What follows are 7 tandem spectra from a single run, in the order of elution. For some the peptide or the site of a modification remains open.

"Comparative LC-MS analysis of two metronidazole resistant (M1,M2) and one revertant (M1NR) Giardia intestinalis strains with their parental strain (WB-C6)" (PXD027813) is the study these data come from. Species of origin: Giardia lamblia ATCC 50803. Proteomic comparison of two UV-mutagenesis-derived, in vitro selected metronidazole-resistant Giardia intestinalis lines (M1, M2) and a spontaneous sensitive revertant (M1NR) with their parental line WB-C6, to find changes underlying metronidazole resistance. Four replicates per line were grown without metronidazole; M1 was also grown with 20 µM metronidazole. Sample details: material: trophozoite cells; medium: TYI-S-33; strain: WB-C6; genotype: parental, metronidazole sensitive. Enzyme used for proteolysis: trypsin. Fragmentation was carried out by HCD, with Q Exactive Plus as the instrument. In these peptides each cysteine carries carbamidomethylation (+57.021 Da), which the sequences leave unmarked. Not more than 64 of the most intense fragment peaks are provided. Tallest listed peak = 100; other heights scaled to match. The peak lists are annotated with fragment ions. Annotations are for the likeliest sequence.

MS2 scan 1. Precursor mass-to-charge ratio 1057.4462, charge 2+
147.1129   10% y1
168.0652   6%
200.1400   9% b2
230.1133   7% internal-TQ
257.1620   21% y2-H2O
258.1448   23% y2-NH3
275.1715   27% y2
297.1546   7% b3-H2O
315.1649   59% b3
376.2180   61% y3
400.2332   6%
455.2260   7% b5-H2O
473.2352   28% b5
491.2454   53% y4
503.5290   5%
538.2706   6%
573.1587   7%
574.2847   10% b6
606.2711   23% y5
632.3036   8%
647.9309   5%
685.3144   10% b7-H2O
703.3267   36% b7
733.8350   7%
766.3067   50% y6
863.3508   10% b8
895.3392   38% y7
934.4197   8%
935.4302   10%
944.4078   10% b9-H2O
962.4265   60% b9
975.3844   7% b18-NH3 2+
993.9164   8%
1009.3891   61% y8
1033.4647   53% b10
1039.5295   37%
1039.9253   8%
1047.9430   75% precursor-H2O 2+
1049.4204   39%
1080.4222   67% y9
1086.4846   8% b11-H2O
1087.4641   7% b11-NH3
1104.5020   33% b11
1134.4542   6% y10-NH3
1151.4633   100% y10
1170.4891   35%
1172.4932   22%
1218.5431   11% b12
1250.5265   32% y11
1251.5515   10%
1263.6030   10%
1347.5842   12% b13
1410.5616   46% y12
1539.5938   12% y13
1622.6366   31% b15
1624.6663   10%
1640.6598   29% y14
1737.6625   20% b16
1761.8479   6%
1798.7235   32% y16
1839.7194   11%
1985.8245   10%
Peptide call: KADGTTECVAANECDDTQK as its M+1 isotope [99%]
Intensity explained: 81%
Organism: Giardia intestinalis
Residues the ladder does not order: K1-A2, G4-T5

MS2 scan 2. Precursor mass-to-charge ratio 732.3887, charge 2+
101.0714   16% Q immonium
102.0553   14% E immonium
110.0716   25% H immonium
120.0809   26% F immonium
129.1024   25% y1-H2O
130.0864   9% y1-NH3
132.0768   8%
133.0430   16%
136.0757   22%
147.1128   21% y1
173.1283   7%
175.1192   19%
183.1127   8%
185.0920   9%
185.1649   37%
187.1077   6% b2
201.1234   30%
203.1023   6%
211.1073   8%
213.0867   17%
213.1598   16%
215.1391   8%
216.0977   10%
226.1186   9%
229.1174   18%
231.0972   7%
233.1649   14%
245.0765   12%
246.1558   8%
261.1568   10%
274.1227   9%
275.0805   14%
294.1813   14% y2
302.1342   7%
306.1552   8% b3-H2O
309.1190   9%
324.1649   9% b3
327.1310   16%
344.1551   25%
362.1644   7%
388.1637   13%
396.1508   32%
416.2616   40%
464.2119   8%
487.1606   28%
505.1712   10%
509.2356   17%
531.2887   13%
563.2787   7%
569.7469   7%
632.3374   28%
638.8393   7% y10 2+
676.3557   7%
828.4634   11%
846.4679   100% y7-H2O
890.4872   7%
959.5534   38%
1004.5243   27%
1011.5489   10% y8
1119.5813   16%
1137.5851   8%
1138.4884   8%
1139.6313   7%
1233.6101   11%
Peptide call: VSHQFETIQVFK as its M+1 isotope [70%] or something unlisted [30%]

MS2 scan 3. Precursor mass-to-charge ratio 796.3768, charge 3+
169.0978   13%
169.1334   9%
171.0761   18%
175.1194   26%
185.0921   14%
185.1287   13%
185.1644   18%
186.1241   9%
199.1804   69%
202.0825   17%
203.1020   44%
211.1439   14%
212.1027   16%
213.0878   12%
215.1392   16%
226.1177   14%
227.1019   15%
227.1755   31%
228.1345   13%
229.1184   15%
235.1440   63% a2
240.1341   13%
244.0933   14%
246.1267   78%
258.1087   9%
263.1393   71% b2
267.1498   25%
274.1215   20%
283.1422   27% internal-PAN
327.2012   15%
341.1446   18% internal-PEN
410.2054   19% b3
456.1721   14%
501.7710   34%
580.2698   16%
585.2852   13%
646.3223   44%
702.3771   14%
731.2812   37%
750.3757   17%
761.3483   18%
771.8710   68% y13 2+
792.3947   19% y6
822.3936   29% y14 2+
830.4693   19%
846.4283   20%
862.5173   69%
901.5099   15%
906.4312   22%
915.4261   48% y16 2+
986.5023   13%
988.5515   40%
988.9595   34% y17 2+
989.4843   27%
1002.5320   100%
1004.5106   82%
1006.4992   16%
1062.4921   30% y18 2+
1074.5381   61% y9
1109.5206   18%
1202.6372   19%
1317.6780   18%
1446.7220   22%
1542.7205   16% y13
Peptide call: VYFFGETPENQPANSELCRK as its M+1 isotope [90%]
Intensity explained: 28%
Residues the ladder does not order: V1-Y2, G5-E6, P8-Q11, P12-N14, S15-K20

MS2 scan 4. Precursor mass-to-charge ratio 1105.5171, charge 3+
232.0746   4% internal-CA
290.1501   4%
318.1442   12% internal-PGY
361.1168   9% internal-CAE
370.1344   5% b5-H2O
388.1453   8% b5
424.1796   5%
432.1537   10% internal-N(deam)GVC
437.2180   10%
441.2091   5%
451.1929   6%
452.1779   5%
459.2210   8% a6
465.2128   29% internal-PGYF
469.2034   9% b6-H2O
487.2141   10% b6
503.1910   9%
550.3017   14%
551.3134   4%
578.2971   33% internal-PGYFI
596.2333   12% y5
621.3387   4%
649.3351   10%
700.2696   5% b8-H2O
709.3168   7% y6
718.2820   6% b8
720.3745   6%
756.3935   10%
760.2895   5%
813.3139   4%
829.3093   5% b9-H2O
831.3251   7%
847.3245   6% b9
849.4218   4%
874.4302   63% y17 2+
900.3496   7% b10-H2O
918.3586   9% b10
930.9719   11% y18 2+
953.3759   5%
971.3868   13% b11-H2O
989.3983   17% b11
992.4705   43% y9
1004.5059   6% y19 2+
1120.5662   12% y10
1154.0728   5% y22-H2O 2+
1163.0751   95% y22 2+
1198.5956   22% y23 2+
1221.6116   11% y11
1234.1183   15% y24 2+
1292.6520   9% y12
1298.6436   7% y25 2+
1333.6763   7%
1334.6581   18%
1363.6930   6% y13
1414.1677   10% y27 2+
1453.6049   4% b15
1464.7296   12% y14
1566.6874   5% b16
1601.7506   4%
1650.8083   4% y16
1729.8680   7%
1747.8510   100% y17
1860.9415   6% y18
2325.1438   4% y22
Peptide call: SAGN(deam)GVCAEAAPGYFIPGETAATKPSVISCSDK as its M+1 isotope [90%]
Intensity explained: 81%
Organism: Giardia intestinalis
Residues the ladder does not order: S1-G5, C7-A8, P12-Y14, G18-E19, P25-V27, S29-K33

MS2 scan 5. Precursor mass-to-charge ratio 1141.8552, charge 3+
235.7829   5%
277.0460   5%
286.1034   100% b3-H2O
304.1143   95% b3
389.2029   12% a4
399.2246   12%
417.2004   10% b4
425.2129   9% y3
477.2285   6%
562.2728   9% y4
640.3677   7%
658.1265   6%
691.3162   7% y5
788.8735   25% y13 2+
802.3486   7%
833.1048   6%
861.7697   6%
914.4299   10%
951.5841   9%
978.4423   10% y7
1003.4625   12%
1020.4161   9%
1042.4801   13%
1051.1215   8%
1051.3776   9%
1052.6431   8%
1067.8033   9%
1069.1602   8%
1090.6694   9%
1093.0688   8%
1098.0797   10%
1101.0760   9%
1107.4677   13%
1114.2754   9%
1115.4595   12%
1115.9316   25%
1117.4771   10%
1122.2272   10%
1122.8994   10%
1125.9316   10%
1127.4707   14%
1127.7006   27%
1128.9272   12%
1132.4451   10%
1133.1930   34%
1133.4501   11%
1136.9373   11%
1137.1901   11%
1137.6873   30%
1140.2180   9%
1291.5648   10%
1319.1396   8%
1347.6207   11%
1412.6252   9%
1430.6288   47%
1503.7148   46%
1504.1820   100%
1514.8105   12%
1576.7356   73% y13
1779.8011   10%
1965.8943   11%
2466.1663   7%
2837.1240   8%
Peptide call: SSEIPSEGPFADLQWSDPSTALETWEHSYR as its M+1 isotope [80%] or SSEIPSEGPFADLQ(deam)WSDPSTALETWEHSYR [5%]
A deamidated peptide is hard to tell from a heavier isotope of the unmodified one.
Organism: Giardia intestinalis

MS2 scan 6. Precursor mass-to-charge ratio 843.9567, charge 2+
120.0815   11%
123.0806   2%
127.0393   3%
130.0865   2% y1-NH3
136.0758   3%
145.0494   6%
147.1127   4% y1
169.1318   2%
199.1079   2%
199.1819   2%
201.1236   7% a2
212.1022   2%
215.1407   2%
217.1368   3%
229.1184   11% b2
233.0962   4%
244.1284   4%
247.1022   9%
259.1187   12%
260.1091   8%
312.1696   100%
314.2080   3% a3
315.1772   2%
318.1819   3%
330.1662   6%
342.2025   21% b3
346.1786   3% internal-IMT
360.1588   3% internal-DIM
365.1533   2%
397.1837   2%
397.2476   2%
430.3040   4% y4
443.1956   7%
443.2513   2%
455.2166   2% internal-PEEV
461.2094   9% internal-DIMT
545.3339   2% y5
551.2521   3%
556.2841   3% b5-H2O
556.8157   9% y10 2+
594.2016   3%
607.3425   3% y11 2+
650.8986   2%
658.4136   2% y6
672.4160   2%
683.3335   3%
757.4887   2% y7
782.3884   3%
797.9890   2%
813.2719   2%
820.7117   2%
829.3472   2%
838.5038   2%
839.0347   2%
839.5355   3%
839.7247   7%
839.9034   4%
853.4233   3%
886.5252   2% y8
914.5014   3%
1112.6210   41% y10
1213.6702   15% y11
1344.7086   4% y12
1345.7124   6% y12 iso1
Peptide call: LDIMTPEEVLDVALK as its M+1 isotope [99%]
Intensity explained: 39%
Organism: Giardia intestinalis
Residues the ladder does not order: L1-D2, P6-E7, V12-L14

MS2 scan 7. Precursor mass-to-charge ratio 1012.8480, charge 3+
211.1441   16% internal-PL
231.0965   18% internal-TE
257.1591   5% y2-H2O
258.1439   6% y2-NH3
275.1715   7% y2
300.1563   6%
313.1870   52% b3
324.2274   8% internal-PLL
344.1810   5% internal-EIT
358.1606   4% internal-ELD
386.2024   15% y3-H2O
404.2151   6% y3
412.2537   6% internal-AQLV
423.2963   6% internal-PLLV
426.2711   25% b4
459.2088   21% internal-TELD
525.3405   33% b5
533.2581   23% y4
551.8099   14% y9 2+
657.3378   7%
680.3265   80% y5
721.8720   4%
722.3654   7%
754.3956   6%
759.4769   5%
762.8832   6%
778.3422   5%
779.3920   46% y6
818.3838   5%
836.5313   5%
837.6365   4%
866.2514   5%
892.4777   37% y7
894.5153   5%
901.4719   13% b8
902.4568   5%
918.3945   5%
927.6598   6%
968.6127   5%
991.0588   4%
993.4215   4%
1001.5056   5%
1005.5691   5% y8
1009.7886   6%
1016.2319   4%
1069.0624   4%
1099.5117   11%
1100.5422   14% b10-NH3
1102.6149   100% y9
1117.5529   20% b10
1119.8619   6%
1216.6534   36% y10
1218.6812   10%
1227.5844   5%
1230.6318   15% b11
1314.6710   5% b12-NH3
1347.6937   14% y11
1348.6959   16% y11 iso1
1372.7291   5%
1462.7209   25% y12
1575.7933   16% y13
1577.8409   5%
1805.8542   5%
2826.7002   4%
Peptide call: LAQLVNDFSEITELDMNPLLVFEEQK as its M+1 isotope [99%]
Intensity explained: 81%
Organism: Giardia intestinalis
Residues the ladder does not order: L1-Q3, N6-F8, S9-E10, T12-E13, Q25-K26